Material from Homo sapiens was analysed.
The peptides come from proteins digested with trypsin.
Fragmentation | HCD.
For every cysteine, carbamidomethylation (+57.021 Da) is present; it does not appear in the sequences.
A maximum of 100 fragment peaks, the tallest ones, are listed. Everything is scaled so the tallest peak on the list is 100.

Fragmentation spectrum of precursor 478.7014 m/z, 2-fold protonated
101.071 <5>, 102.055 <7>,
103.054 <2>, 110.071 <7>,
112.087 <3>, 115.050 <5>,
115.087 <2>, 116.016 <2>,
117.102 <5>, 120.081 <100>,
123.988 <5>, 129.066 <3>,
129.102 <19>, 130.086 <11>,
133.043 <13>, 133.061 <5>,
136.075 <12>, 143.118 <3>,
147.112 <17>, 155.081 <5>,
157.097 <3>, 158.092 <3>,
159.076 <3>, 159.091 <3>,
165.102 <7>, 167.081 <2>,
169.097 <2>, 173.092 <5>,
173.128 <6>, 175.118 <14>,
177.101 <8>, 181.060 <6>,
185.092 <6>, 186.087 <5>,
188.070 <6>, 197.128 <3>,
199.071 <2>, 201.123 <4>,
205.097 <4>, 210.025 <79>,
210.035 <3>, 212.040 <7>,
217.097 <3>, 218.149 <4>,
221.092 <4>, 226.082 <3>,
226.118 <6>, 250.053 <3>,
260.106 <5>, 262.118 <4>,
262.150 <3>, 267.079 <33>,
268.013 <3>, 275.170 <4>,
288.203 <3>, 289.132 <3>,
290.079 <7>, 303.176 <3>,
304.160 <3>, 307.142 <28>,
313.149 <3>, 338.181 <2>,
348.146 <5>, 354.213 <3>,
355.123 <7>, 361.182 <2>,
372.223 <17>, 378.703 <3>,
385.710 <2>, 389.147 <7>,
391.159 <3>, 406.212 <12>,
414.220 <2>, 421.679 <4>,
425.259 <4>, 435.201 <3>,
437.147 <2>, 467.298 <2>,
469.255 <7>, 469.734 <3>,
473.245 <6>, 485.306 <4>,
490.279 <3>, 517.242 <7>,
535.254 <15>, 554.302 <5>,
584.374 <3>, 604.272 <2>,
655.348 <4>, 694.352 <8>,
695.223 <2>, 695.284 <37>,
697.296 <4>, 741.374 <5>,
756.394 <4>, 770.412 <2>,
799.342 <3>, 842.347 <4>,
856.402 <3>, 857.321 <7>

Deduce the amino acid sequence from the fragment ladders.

Since the precursor at m/z 478.7014 has charge 2+, its neutral mass is 955.388 Da.

Take water plus a proton (19.018) as the start and read the y series from the C-terminus:
y1 147.112: +128.094 = K
y2 218.149: +71.037 = A
y3 275.170: +57.021 = G
y4 435.201: +160.031 = C(+57.02)
y6 697.296: +262.095 = a gap that fits D + F, or M + M (order open)
y7 857.321: +160.025 = C(+57.02)
What is left from the last y ion to MH+: 99.07 = V

Together the steps give VC<gap 262.095>CGAK, with each open stretch written as its mass.

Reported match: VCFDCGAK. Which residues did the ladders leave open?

262.095 = FD (calculated 262.095)
Its calculated mass is 955.389 Da, and the precursor gives 955.388.

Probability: 99%
Labelled peaks: imm F 120.08, y1-H2O 129.10, y1-NH3 130.09, imm C(cam) 133.04, y1 147.11, y2-NH3 201.12, y2 218.15, b2 260.11, y3 275.17, y4 435.20, y6 697.30, y7 857.32